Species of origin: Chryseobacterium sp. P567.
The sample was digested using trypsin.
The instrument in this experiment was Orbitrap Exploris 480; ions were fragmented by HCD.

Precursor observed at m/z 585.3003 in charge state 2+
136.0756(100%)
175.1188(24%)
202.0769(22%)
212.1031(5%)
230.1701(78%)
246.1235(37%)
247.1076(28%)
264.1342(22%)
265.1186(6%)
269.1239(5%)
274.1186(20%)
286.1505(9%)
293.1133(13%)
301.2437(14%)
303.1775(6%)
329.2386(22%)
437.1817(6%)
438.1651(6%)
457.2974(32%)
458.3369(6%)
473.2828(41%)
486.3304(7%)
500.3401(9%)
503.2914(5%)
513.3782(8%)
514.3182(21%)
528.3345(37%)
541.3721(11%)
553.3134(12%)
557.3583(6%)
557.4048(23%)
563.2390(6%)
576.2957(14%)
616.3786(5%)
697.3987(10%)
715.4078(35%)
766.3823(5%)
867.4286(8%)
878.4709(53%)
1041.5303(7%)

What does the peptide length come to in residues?
Length: 9 residues.

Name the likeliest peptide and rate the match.
QYYELGLQR
Match probability: 0.99

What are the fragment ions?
[(175.1188, "y1"), (303.1775, "y2"), (473.2828, "y4"), (715.4078, "y6"), (878.4709, "y7"), (1041.5303, "y8"), (867.4286, "b7"), (286.1505, "y2-NH3"), (697.3987, "y6-H2O"), (274.1186, "b2-H2O"), (437.1817, "b3-H2O"), (438.1651, "b3-NH3"), (264.1342, "a2"), (576.2957, "prec-H2O++"), (265.1186, "internal YE-CO"), (293.1133, "internal YE"), (136.0756, "Y immonium")]

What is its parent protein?
Thioredoxin family protein (EG352_11500, A0AAD0YU51, Chryseobacterium indologenes), residues 35 to 43 (shared; other genes: 2).

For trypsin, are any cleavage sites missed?
Zero missed sites.

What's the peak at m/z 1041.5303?
The ion observed at m/z 1041.5303 is y8. It represents the last 8 residues (YYELGLQR), charge 1+.

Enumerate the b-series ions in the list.
b7.